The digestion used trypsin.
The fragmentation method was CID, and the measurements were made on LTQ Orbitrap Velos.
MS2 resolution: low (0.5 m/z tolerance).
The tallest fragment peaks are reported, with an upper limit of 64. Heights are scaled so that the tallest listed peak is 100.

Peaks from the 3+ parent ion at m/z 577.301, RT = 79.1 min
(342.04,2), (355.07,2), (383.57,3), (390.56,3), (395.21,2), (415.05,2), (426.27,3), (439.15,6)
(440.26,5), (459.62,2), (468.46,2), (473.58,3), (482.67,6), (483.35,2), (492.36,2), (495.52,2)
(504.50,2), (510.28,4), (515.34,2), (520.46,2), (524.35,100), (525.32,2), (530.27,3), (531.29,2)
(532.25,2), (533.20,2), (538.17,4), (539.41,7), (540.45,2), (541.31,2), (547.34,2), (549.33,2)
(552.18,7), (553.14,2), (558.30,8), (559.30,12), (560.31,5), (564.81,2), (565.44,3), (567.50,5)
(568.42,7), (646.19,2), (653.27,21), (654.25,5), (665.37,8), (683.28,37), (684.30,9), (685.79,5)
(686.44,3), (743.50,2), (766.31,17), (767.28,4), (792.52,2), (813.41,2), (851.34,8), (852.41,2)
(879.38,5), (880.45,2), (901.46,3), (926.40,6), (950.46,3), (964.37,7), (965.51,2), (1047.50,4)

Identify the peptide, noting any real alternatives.
EDDPLLPAILDVYEK
Probability correct: 99%

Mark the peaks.
439.15 y(3)
482.67 b(9)^2+
524.35 y(9)^2+
538.17 y(4)
552.18 b(5)-18
553.14 b(5)-18 13C
653.27 y(5)
654.25 y(5) 13C
683.28 b(6)
684.30 b(6) 13C
685.79 y(12)^2+
766.31 y(6)
767.28 y(6) 13C
851.34 b(8)
852.41 b(8) 13C
879.38 y(7)
880.45 y(7) 13C
950.46 y(8)
964.37 b(9)
965.51 b(9) 13C
1047.50 y(9)

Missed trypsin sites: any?
None present.

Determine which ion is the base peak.
The annotation at m/z 524.35 is y(9)^2+, which stands for the last 9 residues (PAILDVYEK), charge 2+.